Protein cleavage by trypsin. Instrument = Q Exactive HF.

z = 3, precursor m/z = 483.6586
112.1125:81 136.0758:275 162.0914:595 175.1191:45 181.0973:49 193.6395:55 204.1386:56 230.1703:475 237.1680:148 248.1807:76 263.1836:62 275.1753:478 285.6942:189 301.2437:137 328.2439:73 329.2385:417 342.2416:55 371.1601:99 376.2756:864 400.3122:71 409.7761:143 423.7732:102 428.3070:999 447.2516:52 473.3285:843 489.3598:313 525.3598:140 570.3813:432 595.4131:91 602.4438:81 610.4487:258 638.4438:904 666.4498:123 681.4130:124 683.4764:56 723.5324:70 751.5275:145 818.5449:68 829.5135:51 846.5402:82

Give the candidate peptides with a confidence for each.
(tmt)-VVPLIQPPK(tmt), 0.99

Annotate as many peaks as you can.
- b_2, 428.3070
- b_4, 638.4438
- y_1, 376.2756
- y_2, 473.3285
- tag ion, 230.1703
- y_3, 570.3813
- b_1, 329.2385
- a_4, 610.4487
- y_3(2+), 285.6942
- y_2(2+), 237.1680
- b_5, 751.5275
- b_3, 525.3598
- a_1, 301.2437
- y_4-NH3, 681.4130
- a_2, 400.3122
- a_5, 723.5324